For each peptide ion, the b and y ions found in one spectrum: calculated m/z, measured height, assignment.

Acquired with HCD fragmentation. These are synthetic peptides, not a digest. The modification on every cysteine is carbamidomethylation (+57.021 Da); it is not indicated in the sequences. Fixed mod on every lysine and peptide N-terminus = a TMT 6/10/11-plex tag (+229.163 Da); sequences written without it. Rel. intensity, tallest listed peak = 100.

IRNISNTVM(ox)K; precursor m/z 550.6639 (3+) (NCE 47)
'250.181' '38' (b2++),
'307.203' '44' (b3++),
'343.254' '33' (b1),
'363.745' '8' (b4++),
'376.276' '100' (y1),
'407.261' '23' (b5++),
'464.282' '69' (b6++),
'499.355' '15' (b2),
'514.806' '46' (b7++),
'523.311' '21' (y2),
'564.340' '6' (b8++),
'613.398' '12' (b3),
'622.380' '4' (y3),
'726.482' '4' (b4),
'813.514' '10' (b5),
'927.557' '21' (b6),
'1028.605' '15' (b7),
'1274.709' '4' (b9)

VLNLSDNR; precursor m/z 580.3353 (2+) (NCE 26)
'175.119' '7' (y1),
'289.162' '100' (y2),
'329.239' '11' (b1),
'404.189' '1' (y3),
'442.323' '6' (b2),
'491.221' '1' (y4),
'556.366' '5' (b3),
'604.305' '2' (y5),
'669.450' '7' (b4),
'718.348' '4' (y6),
'756.482' '5' (b5),
'831.432' '11' (y7),
'871.509' '88' (b6),
'985.552' '6' (b7)

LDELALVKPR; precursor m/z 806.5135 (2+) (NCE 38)
'175.119' '100' (y1),
'272.172' '14' (y2),
'343.254' '18' (b1),
'458.281' '66' (b2),
'513.355' '2' (y7++),
'577.877' '9' (y8++),
'587.324' '27' (b3),
'629.430' '10' (y3),
'635.390' '4' (y9++),
'670.931' '25' (b8++),
'700.408' '19' (b4),
'771.445' '23' (b5),
'841.582' '10' (y5),
'884.529' '16' (b6),
'912.619' '18' (y6),
'983.597' '11' (b7),
'1025.703' '14' (y7),
'1269.773' '21' (y9),
'1340.855' '3' (b8)

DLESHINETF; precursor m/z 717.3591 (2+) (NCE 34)
'166.086' '7' (y1),
'267.134' '10' (y2),
'345.197' '12' (b1),
'406.211' '100' (b5++),
'458.281' '6' (b2),
'462.753' '20' (b6++),
'519.775' '49' (b7++),
'584.296' '30' (b8++),
'587.324' '31' (b3),
'634.820' '7' (b9++),
'674.356' '66' (b4),
'811.415' '39' (b5),
'924.499' '7' (b6),
'1038.542' '2' (b7)

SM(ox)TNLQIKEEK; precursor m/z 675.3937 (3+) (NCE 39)
'317.202' '45' (b1),
'376.276' '76' (y1),
'464.238' '8' (b2),
'496.313' '36' (y4++),
'505.318' '50' (y2),
'552.855' '38' (y5++),
'565.285' '3' (b3),
'616.884' '27' (y6++),
'634.361' '59' (y3),
'673.426' '17' (y7++),
'679.328' '14' (b4),
'695.910' '5' (b8++),
'730.448' '100' (y8++),
'760.431' '6' (b9++),
'780.972' '29' (y9++),
'824.953' '8' (b10++),
'854.489' '3' (y10++),
'920.471' '7' (b6),
'991.619' '22' (y4),
'1104.703' '14' (y5),
'1232.761' '7' (y6),
'1648.898' '4' (b10)

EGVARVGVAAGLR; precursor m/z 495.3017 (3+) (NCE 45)
'175.119' '100' (y1),
'244.153' '2' (y5++),
'288.203' '4' (y2),
'345.224' '9' (y3),
'359.213' '21' (b1),
'371.732' '13' (y8++),
'416.234' '46' (b2),
'421.258' '2' (b6++),
'449.769' '11' (b7++),
'485.301' '22' (y10++),
'487.299' '65' (y5),
'499.303' '16' (b8++),
'515.303' '71' (b3),
'534.822' '22' (b9++),
'563.346' '15' (y12++),
'570.340' '11' (b10++),
'586.340' '35' (b4),
'598.851' '14' (b11++),
'643.389' '51' (y7),
'655.393' '4' (b12++),
'742.457' '31' (y8),
'969.595' '3' (y10),
'1196.695' '2' (b11)

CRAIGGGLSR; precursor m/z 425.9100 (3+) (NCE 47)
'175.119' '100' (y1),
'188.121' '2' (y3++),
'262.151' '26' (y2),
'273.655' '37' (b2++),
'309.173' '4' (b3++),
'365.715' '3' (b4++),
'375.235' '7' (y3),
'390.201' '44' (b1),
'394.226' '7' (b5++),
'422.737' '18' (b6++),
'432.257' '13' (y4),
'443.764' '2' (y9++),
'451.247' '27' (b7++),
'489.278' '19' (y5),
'507.789' '3' (b8++),
'546.302' '92' (b2),
'551.305' '2' (b9++),
'659.383' '20' (y7),
'730.421' '17' (y8),
'844.466' '3' (b6),
'901.488' '7' (b7)

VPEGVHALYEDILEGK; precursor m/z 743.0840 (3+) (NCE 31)
'329.239' '15' (b1),
'376.276' '9' (y1),
'424.745' '76' (b6++),
'433.297' '56' (y2),
'460.264' '100' (b7++),
'516.806' '52' (b8++),
'555.334' '4' (b3),
'562.340' '56' (y3),
'598.337' '17' (b9++),
'612.355' '5' (b4),
'662.859' '18' (b10++),
'675.424' '58' (y4),
'711.424' '28' (b5),
'720.372' '84' (b11++),
'758.914' '3' (y11++),
'776.914' '18' (b12++),
'788.508' '15' (y5),
'833.456' '5' (b13++),
'848.483' '6' (b6),
'897.977' '3' (b14++),
'903.535' '15' (y6),
'919.520' '3' (b7),
'950.007' '1' (y15++),
'1032.578' '16' (y7),
'1195.641' '13' (y8),
'1308.725' '4' (y9),
'1379.762' '1' (y10)

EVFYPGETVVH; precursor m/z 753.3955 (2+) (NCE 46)
'156.077' '100' (y1),
'255.145' '11' (y2),
'359.213' '71' (b1),
'458.281' '82' (b2),
'605.350' '95' (b3),
'768.413' '38' (b4),
'865.466' '1' (b5),
'922.487' '5' (b6),
'1051.530' '4' (b7)

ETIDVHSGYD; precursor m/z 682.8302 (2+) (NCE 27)
'297.108' '9' (y2),
'354.130' '2' (y3),
'359.213' '4' (b1),
'441.162' '15' (y4),
'460.260' '3' (b2),
'462.753' '60' (b6++),
'506.269' '60' (b7++),
'534.780' '52' (b8++),
'573.345' '3' (b3),
'578.221' '22' (y5),
'616.311' '62' (b9++),
'677.289' '48' (y6),
'688.371' '100' (b4),
'787.440' '54' (b5),
'792.316' '2' (y7),
'924.499' '20' (b6)

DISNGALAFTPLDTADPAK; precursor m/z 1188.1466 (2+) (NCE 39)
'345.197' '20' (b1),
'376.276' '24' (y1),
'447.313' '5' (y2),
'458.281' '11' (b2),
'544.366' '100' (y3),
'659.356' '11' (b4),
'716.378' '14' (b5),
'730.430' '4' (y5),
'787.415' '26' (b6),
'831.477' '7' (y6),
'900.499' '21' (b7),
'946.504' '3' (y7),
'971.536' '22' (b8),
'1118.604' '9' (b9),
'1156.641' '9' (y9),
'1219.652' '7' (b10),
'1257.689' '2' (y10),
'1475.794' '2' (y12),
'1544.816' '2' (b13)

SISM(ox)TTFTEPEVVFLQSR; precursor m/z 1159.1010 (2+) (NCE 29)
'175.119' '17' (y1),
'262.151' '10' (y2),
'317.202' '38' (b1),
'390.210' '11' (y3),
'430.286' '41' (b2),
'503.294' '10' (y4),
'517.318' '28' (b3),
'650.362' '21' (y5),
'664.354' '16' (b4),
'749.430' '13' (y6),
'765.401' '10' (b5),
'848.499' '21' (y7),
'866.449' '18' (b6),
'1013.518' '14' (b7),
'1074.594' '100' (y9),
'1114.565' '15' (b8),
'1203.637' '26' (y10),
'1243.608' '40' (b9),
'1304.684' '32' (y11),
'1451.753' '29' (y12),
'1469.703' '7' (b11),
'1552.801' '31' (y13),
'1653.848' '17' (y14),
'1667.840' '6' (b13),
'1887.916' '7' (y16)